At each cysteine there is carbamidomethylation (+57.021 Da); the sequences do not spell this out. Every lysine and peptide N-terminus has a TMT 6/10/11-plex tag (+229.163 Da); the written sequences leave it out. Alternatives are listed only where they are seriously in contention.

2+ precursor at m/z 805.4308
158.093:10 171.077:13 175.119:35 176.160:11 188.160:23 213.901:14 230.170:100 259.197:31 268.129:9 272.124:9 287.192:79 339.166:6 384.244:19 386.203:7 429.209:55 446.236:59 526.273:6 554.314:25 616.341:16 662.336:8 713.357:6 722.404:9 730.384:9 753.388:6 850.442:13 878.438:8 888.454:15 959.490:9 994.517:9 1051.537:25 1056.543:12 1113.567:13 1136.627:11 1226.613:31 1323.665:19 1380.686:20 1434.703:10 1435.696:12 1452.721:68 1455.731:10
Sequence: GPP(ox)GPAGTNGIP(ox)GTR 75%; something else 25%
Precursor neutral mass: 1608.847 Da
Labelled peaks: y(1)-NH3+ 158.09, int P(ox)G 171.08, y(1)+ 175.12, tag ion 230.17, a(1)+ 259.20, int PP(ox)G 268.13, int P(ox)GT 272.12, b(1)+ 287.19, int P(ox)GPA 339.17, b(2)+ 384.24, int TNGI 386.20, y(4)-NH3+ 429.21, y(4)+ 446.24, b(4)+ 554.31, y(6)+ 616.34, y(14)++ 662.34, y(7)-NH3+ 713.36, b(6)+ 722.40, y(7)+ 730.38, y(9)+ 888.45, y(10)+ 959.49, b(9)+ 994.52, b(10)+ 1051.54, y(11)+ 1056.54, y(12)+ 1113.57, y(13)+ 1226.61, y(14)+ 1323.67

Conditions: Species of origin: Mus musculus. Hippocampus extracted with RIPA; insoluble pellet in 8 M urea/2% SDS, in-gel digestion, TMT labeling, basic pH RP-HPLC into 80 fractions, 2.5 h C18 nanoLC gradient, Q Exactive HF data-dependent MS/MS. The sample: run type: fraction series; material: hippocampus; time: 12 months of age; extract: RIPA-insoluble fraction (8 M urea, 2% SDS); tmt mix: wild type and N40K transgenic; fraction: 32. The digesting enzyme was trypsin. The mass spectrometer used was Q Exactive HF, with HCD as the fragmentation method.